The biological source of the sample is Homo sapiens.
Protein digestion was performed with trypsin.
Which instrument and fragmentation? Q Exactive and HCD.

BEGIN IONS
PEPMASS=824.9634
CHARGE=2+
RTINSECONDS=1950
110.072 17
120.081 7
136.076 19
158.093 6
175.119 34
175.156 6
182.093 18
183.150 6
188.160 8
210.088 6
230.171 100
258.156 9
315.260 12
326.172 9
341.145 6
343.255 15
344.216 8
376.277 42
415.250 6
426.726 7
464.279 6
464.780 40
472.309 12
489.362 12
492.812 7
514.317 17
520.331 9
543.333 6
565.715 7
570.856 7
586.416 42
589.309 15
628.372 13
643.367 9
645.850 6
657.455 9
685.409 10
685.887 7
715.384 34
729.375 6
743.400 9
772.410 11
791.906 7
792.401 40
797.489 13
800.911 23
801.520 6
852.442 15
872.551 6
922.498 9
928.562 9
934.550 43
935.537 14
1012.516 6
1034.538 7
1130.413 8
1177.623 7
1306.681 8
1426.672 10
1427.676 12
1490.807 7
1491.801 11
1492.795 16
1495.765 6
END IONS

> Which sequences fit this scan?
(tmt)-LEAGDHPVELLAR
Assignment confidence: confident, 99%
Alternatives: n/a

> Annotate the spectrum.
110.072 H immonium, 158.093 y1-NH3, 175.119 y1, 230.171 whole tag, 315.260 a1, 326.172 internal-PVE, 343.255 b1, 426.726 b6^2+, 543.333 b3, 589.309 b9^2+, 645.850 b10^2+, 715.384 b5, 797.489 y7, 852.442 b6, 934.550 y8, 1306.681 y12

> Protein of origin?
SPARC (SPARC, P09486), residues 206 to 218.

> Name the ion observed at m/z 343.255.
That's b1 at m/z 343.255, in other words the first residue (L), charge 1+.

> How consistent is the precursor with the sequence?
Calculated m/z: 824.9646; error: -1.5 ppm.